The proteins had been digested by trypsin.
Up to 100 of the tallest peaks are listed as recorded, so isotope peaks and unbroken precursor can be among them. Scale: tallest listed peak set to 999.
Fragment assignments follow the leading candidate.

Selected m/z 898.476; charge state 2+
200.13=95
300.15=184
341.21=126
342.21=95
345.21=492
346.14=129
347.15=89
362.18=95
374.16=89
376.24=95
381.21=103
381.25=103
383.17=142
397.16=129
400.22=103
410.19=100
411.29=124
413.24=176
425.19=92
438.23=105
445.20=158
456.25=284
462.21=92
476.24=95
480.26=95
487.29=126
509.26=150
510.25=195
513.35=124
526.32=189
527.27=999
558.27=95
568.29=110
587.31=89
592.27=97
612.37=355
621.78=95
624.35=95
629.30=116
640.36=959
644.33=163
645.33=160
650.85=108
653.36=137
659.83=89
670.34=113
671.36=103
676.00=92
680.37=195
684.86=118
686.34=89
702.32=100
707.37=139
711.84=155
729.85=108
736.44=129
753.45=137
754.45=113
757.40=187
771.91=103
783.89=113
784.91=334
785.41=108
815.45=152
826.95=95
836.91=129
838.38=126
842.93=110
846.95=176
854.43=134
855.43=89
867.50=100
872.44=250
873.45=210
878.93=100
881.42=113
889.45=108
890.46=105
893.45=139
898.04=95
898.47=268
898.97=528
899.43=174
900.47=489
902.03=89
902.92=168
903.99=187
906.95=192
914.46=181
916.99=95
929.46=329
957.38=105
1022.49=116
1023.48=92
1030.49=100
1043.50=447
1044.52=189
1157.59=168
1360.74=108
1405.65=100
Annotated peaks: y3 345.21 | y6 644.33 | y7 757.40 | y8 872.44 | y9 929.46 | y10 1043.50 | y15^2+ 784.91 | b3 341.21 | b4 456.25 | b5 527.27 | b6 640.36 | b7 753.45 | b8 867.50 | y8-H2O 854.43 | b4-H2O 438.23 | b5-H2O 509.26 | b10-NH3 1022.49 | a2 200.13 | a6 612.37 | prec^2+ 898.47 | IIDA internal 413.24 | b7 isotope 754.45 | y15^2+ isotope 785.41 | y8-H2O isotope 855.43 | y8 isotope 873.45 | prec^2+ isotope 898.97
Possible identities:
#1 (cam)-GIIDAILNGDINNAPTK (0.70)
Precursor neutral mass: 1794.937 Da